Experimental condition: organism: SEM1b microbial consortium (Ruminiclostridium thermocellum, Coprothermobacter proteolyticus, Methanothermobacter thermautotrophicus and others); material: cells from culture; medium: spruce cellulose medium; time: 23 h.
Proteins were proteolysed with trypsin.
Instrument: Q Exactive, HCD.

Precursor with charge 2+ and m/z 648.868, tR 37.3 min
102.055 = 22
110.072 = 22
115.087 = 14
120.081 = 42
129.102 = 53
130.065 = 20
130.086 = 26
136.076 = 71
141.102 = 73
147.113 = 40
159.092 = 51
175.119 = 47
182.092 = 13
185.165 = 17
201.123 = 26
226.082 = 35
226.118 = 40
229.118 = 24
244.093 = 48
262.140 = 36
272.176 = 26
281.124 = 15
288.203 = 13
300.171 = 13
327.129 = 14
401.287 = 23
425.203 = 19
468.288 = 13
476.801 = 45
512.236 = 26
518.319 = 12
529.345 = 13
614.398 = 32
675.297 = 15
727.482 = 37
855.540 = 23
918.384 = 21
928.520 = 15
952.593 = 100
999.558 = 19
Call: ENTPQLNVLIR
Confidence: firm, 99%
PTMs: none | Elemental formula: C56H97N17O18 | Calculated mass: 1295.7197 Da | Share of listed intensity explained: 38% | Bonds covered: 8 of 10 | Protein: Coenzyme F420:L-glutamate ligase-like domain-containing protein (TEPIRE1_2374, F4LRY9) | Location: 149-159 | Taxon: Tepidanaerobacter acetatoxydans
Peak assignments:
- a1, 102.055
- y1, 175.119
- b2-H2O, 226.082
- b2, 244.093
- y2, 288.203
- b3-H2O, 327.129
- y3, 401.287
- y8-NH3(2+), 468.288
- y8(2+), 476.801
- y9-H2O(2+), 518.319
- y5, 614.398
- y6, 727.482
- y7, 855.540
- y8, 952.593